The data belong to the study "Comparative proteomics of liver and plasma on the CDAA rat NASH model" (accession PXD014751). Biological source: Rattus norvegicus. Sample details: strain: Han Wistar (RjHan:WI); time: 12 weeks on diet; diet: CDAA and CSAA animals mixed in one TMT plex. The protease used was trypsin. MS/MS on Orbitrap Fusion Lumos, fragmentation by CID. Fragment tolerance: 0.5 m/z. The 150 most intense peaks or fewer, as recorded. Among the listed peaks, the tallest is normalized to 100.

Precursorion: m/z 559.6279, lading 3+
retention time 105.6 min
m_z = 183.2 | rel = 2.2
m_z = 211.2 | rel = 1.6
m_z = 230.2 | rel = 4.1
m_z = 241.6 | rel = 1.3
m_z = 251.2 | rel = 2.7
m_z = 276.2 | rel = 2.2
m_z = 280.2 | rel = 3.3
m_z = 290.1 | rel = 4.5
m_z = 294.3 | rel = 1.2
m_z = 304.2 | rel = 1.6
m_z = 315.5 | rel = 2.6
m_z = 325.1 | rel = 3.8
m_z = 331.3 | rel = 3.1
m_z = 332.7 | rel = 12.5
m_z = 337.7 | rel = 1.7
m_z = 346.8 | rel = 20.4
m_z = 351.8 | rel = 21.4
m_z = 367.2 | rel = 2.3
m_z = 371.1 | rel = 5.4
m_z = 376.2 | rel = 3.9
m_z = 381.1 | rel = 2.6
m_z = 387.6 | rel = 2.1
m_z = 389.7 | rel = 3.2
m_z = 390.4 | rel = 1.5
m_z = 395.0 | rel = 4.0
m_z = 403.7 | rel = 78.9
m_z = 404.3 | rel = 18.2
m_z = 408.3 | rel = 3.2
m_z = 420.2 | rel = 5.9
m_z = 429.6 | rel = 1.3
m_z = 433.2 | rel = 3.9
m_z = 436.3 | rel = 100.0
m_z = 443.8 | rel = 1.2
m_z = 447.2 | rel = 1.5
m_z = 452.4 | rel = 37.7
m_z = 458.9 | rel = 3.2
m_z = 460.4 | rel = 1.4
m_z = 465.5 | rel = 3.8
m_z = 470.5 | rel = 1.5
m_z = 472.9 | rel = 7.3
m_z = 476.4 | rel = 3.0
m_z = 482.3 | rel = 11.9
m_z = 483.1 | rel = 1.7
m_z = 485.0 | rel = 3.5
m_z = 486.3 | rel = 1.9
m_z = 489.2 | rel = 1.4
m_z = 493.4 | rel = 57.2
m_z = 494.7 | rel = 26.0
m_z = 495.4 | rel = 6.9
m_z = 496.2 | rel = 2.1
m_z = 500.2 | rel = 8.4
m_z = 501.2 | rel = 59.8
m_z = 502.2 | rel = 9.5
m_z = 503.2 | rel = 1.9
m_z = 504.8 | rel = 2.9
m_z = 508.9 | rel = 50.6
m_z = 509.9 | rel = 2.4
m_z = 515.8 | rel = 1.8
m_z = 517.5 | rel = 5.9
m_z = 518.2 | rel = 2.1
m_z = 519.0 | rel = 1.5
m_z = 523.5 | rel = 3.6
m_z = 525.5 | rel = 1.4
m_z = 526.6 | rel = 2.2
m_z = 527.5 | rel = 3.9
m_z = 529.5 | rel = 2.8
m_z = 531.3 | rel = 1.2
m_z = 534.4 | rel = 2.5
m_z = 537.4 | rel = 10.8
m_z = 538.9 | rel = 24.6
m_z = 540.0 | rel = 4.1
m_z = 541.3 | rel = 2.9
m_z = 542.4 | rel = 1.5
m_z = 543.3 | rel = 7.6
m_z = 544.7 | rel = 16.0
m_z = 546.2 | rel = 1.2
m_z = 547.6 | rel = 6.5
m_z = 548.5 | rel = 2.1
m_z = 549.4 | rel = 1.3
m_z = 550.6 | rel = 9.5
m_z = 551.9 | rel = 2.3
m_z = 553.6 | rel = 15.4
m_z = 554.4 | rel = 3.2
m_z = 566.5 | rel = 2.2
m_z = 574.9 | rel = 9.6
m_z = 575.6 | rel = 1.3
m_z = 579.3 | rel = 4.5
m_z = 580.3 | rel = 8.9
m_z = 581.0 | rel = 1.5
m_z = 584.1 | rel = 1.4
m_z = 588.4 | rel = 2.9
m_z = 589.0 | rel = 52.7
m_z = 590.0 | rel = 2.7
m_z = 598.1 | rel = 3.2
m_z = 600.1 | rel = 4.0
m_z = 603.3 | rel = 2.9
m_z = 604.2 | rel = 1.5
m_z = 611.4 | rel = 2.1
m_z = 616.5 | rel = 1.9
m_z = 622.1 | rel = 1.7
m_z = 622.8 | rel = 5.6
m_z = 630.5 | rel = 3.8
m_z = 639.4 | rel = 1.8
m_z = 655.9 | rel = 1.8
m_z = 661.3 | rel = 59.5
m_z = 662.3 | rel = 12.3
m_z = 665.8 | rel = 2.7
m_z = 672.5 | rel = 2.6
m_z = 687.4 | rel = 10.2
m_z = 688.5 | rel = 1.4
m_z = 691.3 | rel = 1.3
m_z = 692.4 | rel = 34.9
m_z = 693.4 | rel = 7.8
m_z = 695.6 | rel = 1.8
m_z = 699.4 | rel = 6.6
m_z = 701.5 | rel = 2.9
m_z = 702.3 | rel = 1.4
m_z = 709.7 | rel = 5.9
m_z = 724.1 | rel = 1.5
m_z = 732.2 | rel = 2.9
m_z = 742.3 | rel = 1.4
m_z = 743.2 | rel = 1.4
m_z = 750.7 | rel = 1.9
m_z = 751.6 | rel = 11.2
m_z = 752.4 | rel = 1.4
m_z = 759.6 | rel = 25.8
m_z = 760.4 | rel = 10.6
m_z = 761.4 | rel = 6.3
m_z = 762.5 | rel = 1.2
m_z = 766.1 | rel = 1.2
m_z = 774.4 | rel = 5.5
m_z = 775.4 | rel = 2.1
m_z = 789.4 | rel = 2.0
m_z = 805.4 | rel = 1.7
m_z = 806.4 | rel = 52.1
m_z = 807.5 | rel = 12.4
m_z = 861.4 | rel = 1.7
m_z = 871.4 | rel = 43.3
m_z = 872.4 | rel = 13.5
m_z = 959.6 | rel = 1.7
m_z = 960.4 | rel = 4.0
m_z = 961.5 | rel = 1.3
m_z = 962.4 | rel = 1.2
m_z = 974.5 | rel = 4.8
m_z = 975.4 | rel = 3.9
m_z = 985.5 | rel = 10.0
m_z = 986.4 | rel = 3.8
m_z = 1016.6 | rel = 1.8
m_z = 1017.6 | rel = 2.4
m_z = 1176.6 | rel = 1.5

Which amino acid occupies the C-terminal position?
Arginine, i.e. R.

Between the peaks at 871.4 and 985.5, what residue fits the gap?
With a residue mass of 114.0, asparagine (N) matches the gap of 114.1.

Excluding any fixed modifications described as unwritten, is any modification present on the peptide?
Yes. Reportable: a TMT 6/10/11-plex tag on the N-terminus and carbamidomethylation on C8.

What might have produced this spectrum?
[+229.1629]-HDPLNPLC[+57.0215]PGATR
Certainty: confident

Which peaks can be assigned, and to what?
276.2 y2 | 331.3 y6²⁺ | 346.8 b4²⁺ | 367.2 b1 | 403.7 b5²⁺ | 436.3 y8²⁺ | 452.4 b6²⁺ | 482.3 b2 | 483.1 b2+i | 493.4 y9²⁺ | 500.2 b7-NH3²⁺ or b7-H2O²⁺ | 501.2 y5 | 502.2 y5+i | 508.9 b7²⁺ | 553.6 parent-H2O³⁺ | 579.3 b3 | 580.3 b8-NH3²⁺ or b8-H2O²⁺ | 589.0 b8²⁺ | 661.3 y6 | 662.3 y6+i | 665.8 b10²⁺ | 692.4 b4 | 693.4 b4+i | 774.4 y7 | 775.4 y7+i | 789.4 b5-NH3 | 806.4 b5 | 807.5 b5+i | 871.4 y8 | 872.4 y8+i | 985.5 y9 | 986.4 y9+i